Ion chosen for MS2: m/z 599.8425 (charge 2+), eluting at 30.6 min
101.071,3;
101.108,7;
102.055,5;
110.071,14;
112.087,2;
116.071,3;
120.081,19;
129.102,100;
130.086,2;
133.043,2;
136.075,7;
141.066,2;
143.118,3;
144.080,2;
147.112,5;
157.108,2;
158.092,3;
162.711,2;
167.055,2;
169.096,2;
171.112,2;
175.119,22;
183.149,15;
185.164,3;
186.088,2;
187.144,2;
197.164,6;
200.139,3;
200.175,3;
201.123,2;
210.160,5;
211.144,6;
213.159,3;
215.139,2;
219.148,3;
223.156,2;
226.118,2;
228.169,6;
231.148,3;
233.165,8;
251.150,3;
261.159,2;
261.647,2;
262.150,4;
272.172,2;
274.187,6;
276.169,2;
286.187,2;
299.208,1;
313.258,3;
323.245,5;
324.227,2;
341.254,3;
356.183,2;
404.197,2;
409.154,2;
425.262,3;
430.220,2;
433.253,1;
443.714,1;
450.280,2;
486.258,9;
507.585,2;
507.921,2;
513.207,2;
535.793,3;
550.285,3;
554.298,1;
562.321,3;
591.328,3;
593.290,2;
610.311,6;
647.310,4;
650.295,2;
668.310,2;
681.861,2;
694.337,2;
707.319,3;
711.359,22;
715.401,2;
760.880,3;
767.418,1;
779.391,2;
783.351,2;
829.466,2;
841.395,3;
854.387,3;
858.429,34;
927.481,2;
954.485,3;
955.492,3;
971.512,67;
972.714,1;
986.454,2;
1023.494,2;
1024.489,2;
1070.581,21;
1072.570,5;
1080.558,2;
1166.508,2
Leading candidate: KVLFTC(cam)FKR
Confidence: very high
Modified residues: carbamidomethylation on C6 | Share of listed intensity explained: 52% | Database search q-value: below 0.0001 | Neutral mass: 1197.670 Da | Order not fixed by the main ion series: F7-K8
Explained peaks:
- 101.108: a1
- 112.087: imm. R-NH3
- 120.081: imm. F
- 133.043: imm. C(cam)
- 157.108: y1-H2O
- 158.092: y1-NH3
- 175.119: y1
- 185.164: int. VL-CO
- 200.175: a2
- 210.160: b2-H2O
- 211.144: b2-NH3
- 213.159: int. VL
- 228.169: b2
- 233.165: int. LF-CO
- 261.159: int. LF
- 276.169: int. FK
- 286.187: y2-NH3
- 313.258: a3
- 323.245: b3-H2O
- 324.227: b3-NH3
- 341.254: b3
- 356.183: y5^2
- 409.154: int. FTC(cam)
- 433.253: y3-NH3
- 450.280: y3
- 486.258: y7^2
- 535.793: y8^2
- 591.328: parent-NH3^2
- 593.290: y4-NH3
- 610.311: y4
- 694.337: y5-NH3
- 711.359: y5
- 841.395: y6-NH3
- 858.429: y6
- 954.485: y7-NH3
- 955.492: y7-NH3+i
- 971.512: y7
- 1070.581: y8

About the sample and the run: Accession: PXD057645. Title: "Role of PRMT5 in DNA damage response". The sample was prepared from Homo sapiens. Experimental condition: treatment: untreated. The digestion used trypsin. For these measurements the instrument was Orbitrap Exploris 240 and fragmentation was done by HCD.